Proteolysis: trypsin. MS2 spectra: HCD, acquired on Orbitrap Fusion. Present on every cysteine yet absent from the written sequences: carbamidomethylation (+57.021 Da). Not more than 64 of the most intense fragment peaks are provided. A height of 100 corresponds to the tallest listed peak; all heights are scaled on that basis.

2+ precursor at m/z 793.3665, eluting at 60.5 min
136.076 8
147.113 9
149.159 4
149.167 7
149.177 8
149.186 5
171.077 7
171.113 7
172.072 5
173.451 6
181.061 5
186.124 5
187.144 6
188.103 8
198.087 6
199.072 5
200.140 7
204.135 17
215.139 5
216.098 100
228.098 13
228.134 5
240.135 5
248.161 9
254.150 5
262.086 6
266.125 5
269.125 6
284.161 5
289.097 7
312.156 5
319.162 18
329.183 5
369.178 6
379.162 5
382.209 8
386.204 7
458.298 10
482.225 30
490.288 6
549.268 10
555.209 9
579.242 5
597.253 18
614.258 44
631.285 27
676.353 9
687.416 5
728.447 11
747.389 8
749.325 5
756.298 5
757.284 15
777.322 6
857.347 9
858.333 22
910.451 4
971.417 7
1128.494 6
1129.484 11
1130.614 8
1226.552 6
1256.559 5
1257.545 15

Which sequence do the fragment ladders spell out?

Neutral precursor mass: 1584.718 Da, from m/z 793.3665 at charge 2+.

Stepping through the y ions from the C-terminus, beginning from water plus a proton (19.018):
y1 147.113: +128.095 = K
y2 204.135: +57.022 = G
y3 319.162: +115.027 = D
y4 482.225: +163.063 = Y
y5 597.253: +115.028 = a mass that would fit D
y6 757.284: +160.031 = C(+57.02)
y7 858.333: +101.049 = T
y8 971.417: +113.084 = L/I
y10 1129.484: +158.067 = a gap consistent with A + S, or G + T
y(n) 1257.545: +128.061 = a gap consistent with Q, or A + G
Subtracting the last y ion from MH+: 328.18 = a gap (residues unknown)

b series, read from the N-terminus, beginning at a proton (1.007):
b2 216.098: +215.091 = a gap consistent with N + T, or Q + S
b3 329.183: +113.085 = L/I
b4 386.204: +57.021 = G

Between the cleavages of b 386.204 and y 1129.484, by the precursor mass: 71.05 = A

From these steps alone: [gap 215.091]LGA[gap 158.067]LTC[gap 115.028]YDGK. I and L are not distinguished.

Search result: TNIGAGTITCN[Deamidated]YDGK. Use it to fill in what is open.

TN accounts for the 215.091 gap (calc. 215.091).
GT accounts for the 158.067 gap (calc. 158.069).
N[Deamidated] accounts for the 115.028 gap (calc. 115.027).
Peptide mass: 1584.709 Da (calculated).

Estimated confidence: 99%
Marked peaks:
216.098: b2
482.225: y4
858.333: y7
597.253: y5
319.162: y3
204.135: y2
757.284: y6
1257.545: y12
1129.484: y10
147.113: y1
136.076: imm(Y)
188.103: a2
386.204: b4
171.113: IG internal
971.417: y8
200.140: NI-CO internal
187.144: TI-CO internal
198.087: b2-H2O
369.178: b4-NH3
262.086: TC internal
199.072: b2-NH3
329.183: b3
312.156: b3-NH3
186.124: y2-H2O
228.134: NI internal
215.139: TI internal
579.242: y5-H2O